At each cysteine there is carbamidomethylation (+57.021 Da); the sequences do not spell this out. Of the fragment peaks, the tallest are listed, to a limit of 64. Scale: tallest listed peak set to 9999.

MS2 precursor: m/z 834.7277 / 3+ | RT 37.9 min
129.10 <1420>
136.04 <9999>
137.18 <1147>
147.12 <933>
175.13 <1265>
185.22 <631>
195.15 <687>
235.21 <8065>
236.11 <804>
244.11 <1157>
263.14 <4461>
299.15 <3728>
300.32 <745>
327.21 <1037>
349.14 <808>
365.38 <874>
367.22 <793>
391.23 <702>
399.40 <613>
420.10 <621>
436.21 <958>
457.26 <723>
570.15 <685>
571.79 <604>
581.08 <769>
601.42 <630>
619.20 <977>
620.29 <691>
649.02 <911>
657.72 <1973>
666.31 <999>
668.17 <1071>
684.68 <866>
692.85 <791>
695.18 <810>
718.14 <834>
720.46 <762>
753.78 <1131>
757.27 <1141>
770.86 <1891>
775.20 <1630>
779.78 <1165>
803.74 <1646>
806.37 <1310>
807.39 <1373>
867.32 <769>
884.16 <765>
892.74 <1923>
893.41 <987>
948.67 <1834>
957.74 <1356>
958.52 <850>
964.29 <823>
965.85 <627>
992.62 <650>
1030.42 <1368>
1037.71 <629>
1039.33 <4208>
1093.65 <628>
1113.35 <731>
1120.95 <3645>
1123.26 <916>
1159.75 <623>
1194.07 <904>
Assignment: VYYYENIEGGHGGAADNKQAAFK
Estimated confidence: 99%
Other candidates: none found
Modifications: none
Chemical formula: C112H160N30O36
Calculated monoisotopic mass: 2501.1612 Da
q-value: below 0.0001
Source protein: Prolyl oligopeptidase family protein (MSMEG_0899, A0QQW4)
Protein positions: 631-653
Protein's organism: Mycolicibacterium smegmatis
Stretches of unproven order: V1-Y2, N6-I7, E8-G10, H11-G13, A15-D16, N17-Q19, A21-F22
Assigned peaks:
  129.10 y1-H2O
  136.04 immonium Y
  147.12 y1
  235.21 a2
  263.14 b2
  365.38 y3
  436.21 y4
  649.02 y13-H2O++
  657.72 y13++
  718.14 b5
  720.46 b13++
  779.78 y16++
  806.37 y7
  884.16 y18-H2O++
  892.74 y18++
  948.67 y19-H2O++
  957.74 y19++
  992.62 y9
  1039.33 y20++
  1113.35 b9-H2O
  1120.95 y21++

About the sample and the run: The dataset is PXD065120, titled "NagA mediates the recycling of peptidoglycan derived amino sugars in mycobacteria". The sample was obtained from Mycolicibacterium smegmatis. Experimental condition: material: whole cells; medium: Middlebrook 7H9; time: mid-exponential phase (OD600 0.8); genotype: wild type. Proteolytic enzyme: trypsin. Instrument used: Orbitrap Fusion. MS2 resolution: low (0.5 m/z tolerance).